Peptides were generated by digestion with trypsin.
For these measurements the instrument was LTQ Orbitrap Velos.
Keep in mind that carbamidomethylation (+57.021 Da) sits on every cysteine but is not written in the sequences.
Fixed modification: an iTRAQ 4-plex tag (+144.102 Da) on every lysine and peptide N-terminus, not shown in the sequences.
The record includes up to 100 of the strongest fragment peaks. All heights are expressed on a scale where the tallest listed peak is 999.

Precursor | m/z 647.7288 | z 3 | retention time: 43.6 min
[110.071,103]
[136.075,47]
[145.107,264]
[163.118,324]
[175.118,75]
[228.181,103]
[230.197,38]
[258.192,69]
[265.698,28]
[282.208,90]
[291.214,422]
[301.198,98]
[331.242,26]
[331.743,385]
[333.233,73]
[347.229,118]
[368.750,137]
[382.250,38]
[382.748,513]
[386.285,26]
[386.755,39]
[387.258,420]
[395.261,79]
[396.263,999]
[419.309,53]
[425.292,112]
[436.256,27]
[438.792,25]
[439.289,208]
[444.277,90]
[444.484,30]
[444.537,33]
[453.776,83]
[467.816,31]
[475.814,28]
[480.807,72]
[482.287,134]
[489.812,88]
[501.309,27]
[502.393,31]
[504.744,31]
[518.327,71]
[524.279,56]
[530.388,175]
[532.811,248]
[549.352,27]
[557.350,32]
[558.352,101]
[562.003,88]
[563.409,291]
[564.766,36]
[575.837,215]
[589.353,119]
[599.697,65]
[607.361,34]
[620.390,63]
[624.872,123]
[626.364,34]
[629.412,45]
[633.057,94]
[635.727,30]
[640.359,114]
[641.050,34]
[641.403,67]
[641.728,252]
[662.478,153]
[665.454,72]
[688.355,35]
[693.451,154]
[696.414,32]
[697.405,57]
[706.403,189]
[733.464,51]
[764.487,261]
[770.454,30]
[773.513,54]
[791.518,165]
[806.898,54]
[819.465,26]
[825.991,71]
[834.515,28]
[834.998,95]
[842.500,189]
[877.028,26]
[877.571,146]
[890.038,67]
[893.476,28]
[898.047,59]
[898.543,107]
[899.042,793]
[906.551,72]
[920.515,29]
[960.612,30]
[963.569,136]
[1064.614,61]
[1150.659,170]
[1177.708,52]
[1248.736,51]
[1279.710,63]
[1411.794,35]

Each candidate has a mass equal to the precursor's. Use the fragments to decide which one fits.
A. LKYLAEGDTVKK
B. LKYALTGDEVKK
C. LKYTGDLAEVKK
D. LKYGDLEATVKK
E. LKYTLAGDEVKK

Option B.

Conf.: probable, 90%
Identified fragments:
m/z 136.075: Y immonium
m/z 145.107: intact tag
m/z 230.197: a(1)
m/z 258.192: b(1)
m/z 265.698: b(2)++
m/z 282.208: y(2)++
m/z 291.214: y(1)
m/z 331.743: y(3)++
m/z 347.229: b(3)++
m/z 382.748: b(4)++
m/z 387.258: y(4)-H2O++
m/z 396.263: y(4)++
m/z 439.289: b(5)++
m/z 453.776: y(5)++
m/z 480.807: b(6)-H2O++
m/z 482.287: y(6)++
m/z 489.812: b(6)++
m/z 501.309: EVK internal
m/z 502.393: a(2)
m/z 518.327: b(7)++
m/z 530.388: b(2)
m/z 532.811: y(7)++
m/z 562.003: y(11)+++
m/z 563.409: y(2)
m/z 575.837: b(8)++
m/z 589.353: y(8)++
m/z 620.390: KYAL internal
m/z 624.872: y(9)++
m/z 640.359: b(9)++
m/z 641.728: precursor-H2O+++
m/z 662.478: y(3)
m/z 665.454: a(3)
m/z 693.451: b(3)
m/z 706.403: y(10)++
m/z 764.487: b(4)
m/z 773.513: y(4)-H2O
m/z 791.518: y(4)
m/z 825.991: b(11)++
m/z 842.500: y(11)++
m/z 877.571: b(5)
m/z 906.551: y(5)
m/z 960.612: b(6)-H2O
m/z 963.569: y(6)
m/z 1064.614: y(7)
m/z 1150.659: b(8)
m/z 1177.708: y(8)
m/z 1248.736: y(9)
m/z 1279.710: b(9)
m/z 1411.794: y(10)